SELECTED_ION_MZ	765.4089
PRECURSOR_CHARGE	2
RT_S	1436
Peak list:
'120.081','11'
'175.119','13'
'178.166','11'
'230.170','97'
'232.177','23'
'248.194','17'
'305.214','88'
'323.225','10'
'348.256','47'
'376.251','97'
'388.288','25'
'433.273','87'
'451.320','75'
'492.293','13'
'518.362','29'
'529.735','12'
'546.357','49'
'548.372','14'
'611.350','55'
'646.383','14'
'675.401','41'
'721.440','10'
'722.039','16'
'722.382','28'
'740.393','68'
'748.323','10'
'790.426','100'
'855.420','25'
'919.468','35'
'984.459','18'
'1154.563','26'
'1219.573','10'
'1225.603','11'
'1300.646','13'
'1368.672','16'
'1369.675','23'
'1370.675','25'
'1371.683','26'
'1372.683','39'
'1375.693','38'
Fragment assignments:
y1 451.32
y2 611.35
y3 740.39
y4 855.42
y5 984.46
y7 1154.56
b1 376.25
b2 433.27
b3 546.36
b4 675.40
b5 790.43
b6 919.47
y3-H2O 722.38
a1 348.26
a3 518.36
whole tag 305.21
Top candidate: [+304.2071]-AGLEDEC[+57.0215]K[+304.2071] [0.99]
Chemical formula: C52[13C]14H110N12[15N]4O22S; Explained intensity: 64%; From protein: MIA SH3 domain ER export factor 3 (Mia3, A0ABK0LMS4); Protein's organism: Rattus norvegicus; Measured neutral mass: 1528.803 Da; Residues whose order the peaks leave open: none

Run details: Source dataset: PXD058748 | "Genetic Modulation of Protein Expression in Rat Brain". Sample origin: Rattus norvegicus. Conditions of this sample: material: whole brain. Digestion protease: trypsin. Data were collected with HCD fragmentation on Orbitrap Fusion.